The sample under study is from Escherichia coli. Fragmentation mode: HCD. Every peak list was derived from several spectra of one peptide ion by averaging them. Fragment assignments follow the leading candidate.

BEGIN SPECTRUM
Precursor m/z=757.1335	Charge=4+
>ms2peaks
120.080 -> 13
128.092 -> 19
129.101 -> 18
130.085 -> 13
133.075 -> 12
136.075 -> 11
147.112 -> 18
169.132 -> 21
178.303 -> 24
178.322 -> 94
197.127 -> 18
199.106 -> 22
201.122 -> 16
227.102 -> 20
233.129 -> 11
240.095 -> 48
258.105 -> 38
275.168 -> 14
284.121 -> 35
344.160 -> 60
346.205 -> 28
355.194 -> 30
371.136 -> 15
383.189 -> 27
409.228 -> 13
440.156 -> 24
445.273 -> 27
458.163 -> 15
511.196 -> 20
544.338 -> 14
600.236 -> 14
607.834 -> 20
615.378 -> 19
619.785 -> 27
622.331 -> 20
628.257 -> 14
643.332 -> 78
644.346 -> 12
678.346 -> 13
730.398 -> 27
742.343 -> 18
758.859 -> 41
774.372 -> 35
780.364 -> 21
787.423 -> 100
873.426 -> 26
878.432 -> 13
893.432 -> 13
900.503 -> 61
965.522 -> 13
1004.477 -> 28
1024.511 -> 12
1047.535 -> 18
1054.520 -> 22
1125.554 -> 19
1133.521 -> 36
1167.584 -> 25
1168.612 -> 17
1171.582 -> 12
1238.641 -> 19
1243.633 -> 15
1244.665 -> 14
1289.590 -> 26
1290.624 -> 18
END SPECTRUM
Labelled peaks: 147.112 (y1 +K) | 275.168 (y2 +Q) | 346.205 (y3 +A) | 445.273 (y4 +V) | 544.338 (y5 +V) | 615.378 (y6 +A) | 730.398 (y7 +D) | 787.423 (y8 +G) | 900.503 (y9 +L) | 1047.535 (y10 +M(ox)) | 622.331 (y12^2 +PV) | 240.095 (b2 +E(pyro)Q) | 129.101 (y1-18) | 130.085 (y1-17) | 1168.612 (y23-17^2) | 344.160 (PVM(ox) internal) | 120.080 (F immonium)
Suggested sequence: E(pyro)QM(ox)SAAGFTLAGADHAIIPVM(ox)LGDAVVAQK
Reliability: 50%
Other possibilities: E(pyro)QMSAAGFTLAGADH(ox)AIIPVM(ox)LGDAVVAQK 40%
The peaks do not settle the modification site.
Source protein: 2-amino-3-ketobutyrate coenzyme A ligase (kbl, P0AB77)
Position in protein: 311-340
Protein's organism: Escherichia coli